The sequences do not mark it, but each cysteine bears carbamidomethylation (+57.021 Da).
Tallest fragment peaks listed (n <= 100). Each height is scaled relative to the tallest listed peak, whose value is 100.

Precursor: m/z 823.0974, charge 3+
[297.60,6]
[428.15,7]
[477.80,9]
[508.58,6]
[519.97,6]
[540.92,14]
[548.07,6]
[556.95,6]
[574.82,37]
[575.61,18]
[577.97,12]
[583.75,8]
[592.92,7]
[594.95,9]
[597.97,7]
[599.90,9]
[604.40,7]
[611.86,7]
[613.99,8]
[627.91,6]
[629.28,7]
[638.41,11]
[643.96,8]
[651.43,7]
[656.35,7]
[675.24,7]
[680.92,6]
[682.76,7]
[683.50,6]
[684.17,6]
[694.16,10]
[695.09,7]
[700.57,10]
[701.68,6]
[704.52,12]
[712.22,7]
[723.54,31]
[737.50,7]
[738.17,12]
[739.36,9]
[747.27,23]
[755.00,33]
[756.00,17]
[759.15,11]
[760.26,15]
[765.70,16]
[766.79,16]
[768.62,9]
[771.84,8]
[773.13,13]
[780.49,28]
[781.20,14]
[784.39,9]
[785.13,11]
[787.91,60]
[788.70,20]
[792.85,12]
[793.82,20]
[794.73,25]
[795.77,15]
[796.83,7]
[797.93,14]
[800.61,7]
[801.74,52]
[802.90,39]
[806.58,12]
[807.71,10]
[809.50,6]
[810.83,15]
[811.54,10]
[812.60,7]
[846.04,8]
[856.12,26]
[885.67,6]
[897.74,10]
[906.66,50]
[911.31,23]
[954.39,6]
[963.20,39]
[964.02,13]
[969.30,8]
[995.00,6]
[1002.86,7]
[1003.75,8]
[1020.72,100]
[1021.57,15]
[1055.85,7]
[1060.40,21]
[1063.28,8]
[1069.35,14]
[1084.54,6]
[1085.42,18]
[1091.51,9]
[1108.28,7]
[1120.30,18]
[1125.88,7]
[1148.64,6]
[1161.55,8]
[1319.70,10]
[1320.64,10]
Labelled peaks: b_4 (428.15); b_6-H2O (638.41); b_6 (656.35); y_13 2+ (704.52); y_20 3+ (723.54); y_21 3+ (747.27); y_14 2+ (755.00); y_16 2+ (856.12); y_17 2+ (906.66); y_18 2+ (963.20); b_18 2+ (969.30); y_19 2+ (1020.72); b_20 2+ (1069.35); y_20 2+ (1084.54); y_21 2+ (1120.30); y_10 (1148.64); b_22 2+ (1161.55); b_13 (1319.70); y_12 (1320.64)
Plausible peptides:
1) DLAKDITSDTSGDYRNALLSLAK | 99%
Mass error: +4.1 ppm
Matched intensity: 30%
Bond coverage: 13 of 22
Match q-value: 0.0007
Precursor neutral mass: 2466.270 Da
Order not shown by the fragments: D1-L2, S8-D9, G12-D13, Y14-L18, L19-S20, L21-A22

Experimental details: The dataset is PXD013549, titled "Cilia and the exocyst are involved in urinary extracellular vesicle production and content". Organism of origin: Canis lupus familiaris. Sample conditions: strain: MDCK; material: extracellular vesicles from conditioned medium; medium: MEM with 5% exosome-depleted FBS; extract: ultracentrifugation pellet, tryptic digest. Proteins were cut into peptides with trypsin. MS used: LTQ Orbitrap Elite. The fragment scans are low resolution (about ±0.5 m/z).